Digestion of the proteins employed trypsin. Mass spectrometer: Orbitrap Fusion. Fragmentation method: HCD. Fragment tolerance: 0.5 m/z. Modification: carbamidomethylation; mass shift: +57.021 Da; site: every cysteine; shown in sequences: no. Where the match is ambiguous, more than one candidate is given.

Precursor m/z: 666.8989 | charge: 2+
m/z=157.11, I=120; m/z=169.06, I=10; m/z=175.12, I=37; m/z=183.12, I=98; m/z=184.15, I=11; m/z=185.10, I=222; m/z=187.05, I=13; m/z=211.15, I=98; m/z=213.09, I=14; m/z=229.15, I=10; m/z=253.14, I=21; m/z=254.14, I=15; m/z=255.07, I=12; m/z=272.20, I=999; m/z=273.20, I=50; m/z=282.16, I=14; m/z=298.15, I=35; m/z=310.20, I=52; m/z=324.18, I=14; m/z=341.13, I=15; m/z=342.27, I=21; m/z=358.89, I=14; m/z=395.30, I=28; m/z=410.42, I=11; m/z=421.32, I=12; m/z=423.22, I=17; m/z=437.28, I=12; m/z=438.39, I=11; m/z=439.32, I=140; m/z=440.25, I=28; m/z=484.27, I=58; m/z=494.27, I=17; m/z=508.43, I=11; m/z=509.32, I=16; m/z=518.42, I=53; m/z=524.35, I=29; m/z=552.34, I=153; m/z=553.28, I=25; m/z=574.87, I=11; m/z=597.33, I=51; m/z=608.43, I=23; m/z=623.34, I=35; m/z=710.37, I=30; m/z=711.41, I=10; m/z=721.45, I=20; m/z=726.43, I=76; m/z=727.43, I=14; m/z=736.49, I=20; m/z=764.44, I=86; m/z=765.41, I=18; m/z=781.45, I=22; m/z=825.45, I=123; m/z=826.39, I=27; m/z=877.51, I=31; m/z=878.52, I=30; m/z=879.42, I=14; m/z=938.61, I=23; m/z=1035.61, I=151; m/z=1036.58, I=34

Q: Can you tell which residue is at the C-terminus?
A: It is arginine (R).

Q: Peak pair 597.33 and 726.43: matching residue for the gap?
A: A residue mass of 129.04, that of glutamate (E), matches the observed gap of 129.10.

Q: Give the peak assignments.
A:
175.12  y1 +R
272.20  y2 +P
484.27  y4 +PD
597.33  y5 +I
726.43  y6 +E
825.45  y7 +V
938.61  y8 +I
1035.61  y9 +P
518.42  y9^2
185.10  b2 +AI
298.15  b3 +L
395.30  b4 +P
736.49  b7 +IVE
157.11  a2 or y1-18
727.43  y6 iso1
826.39  y7 iso1
1036.58  y9 iso1

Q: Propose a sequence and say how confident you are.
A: {"AILPIVEIPDPR": "99%"}